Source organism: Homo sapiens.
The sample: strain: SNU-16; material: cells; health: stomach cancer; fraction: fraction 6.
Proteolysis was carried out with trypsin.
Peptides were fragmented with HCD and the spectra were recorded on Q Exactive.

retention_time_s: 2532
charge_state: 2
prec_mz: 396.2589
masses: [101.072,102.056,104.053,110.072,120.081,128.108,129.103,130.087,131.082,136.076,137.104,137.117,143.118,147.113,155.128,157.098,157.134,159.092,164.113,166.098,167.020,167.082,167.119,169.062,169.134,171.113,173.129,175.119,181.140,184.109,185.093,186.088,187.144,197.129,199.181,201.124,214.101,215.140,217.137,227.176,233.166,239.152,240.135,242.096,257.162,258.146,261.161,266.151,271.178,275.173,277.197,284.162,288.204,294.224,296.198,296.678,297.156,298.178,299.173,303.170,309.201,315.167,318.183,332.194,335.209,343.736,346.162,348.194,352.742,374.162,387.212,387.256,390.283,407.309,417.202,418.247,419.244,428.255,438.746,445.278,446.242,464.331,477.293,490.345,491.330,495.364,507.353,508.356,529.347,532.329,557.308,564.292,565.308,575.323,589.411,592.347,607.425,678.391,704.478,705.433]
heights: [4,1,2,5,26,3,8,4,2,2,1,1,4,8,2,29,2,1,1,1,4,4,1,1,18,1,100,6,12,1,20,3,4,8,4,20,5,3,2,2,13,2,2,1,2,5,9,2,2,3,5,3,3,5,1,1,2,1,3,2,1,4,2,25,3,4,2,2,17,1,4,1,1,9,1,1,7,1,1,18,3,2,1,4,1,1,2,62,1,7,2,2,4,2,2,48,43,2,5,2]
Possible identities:
1. SPVTLLR(+6.02), almost certain, 99%
Mods: a heavy SILAC label on R7
Chemical formula: C29[13C]6H64N10O10
Error: +3.1 ppm
Cleavages seen: 6 of 6
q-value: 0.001
Organism: Homo sapiens
Precursor neutral mass: 790.503 Da
Peak annotations: y4 (508.356) | y5 (607.425) | a2 (157.098) | b2 (185.093) | y6^2 (352.742) | y1 (181.140) | y3 (407.309) | y6 (704.478) | y2 (294.224) | y2-17 (277.197) | y6-18^2 (343.736) | b2-18 (167.082) | y4-18 (490.345) | b3 (284.162) | y5-18 (589.411) | b3-18 (266.151) | y1-17 (164.113) | y3-17 (390.283) | parent-18^2 (387.256) | y4-17 (491.330) | internal PVT (298.178)